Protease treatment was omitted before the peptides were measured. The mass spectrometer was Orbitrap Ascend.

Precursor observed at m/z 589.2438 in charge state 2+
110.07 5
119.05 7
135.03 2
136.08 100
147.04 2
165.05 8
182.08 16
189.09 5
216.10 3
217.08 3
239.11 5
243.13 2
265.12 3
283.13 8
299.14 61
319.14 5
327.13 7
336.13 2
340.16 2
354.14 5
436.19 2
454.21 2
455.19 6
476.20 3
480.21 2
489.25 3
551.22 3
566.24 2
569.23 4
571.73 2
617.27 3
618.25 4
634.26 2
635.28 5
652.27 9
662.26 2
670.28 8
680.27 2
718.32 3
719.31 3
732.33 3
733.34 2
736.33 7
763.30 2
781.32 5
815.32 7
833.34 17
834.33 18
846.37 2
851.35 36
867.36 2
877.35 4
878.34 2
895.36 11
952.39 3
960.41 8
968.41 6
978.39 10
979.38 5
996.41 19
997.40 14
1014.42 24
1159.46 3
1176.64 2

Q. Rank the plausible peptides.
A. YYDTHTNTY [high, 99%]

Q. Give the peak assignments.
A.
mz,ion
182.08,y1
283.13,y2
635.28,y5
736.33,y6
851.35,y7
1014.42,y8
327.13,b2
680.27,b5
781.32,b6
895.36,b7
996.41,b8
265.12,y2-H2O
480.21,y4-H2O
617.27,y5-H2O
618.25,y5-NH3
718.32,y6-H2O
833.34,y7-H2O
834.33,y7-NH3
997.40,y8-NH3
662.26,b5-H2O
763.30,b6-H2O
877.35,b7-H2O
878.34,b7-NH3
978.39,b8-H2O
979.38,b8-NH3
299.14,a2
652.27,a5
867.36,a7
968.41,a8
189.09,int DT-CO
216.10,int TN
217.08,int DT
239.11,int TH
336.13,int DTH-H2O
340.16,int THT
354.14,int DTH
454.21,int THTN
455.19,int DTHT
110.07,imm. H
136.08,imm. Y

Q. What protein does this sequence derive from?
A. Solute carrier family 12 member 2 (SLC12A2, P55011), residues 200 to 208.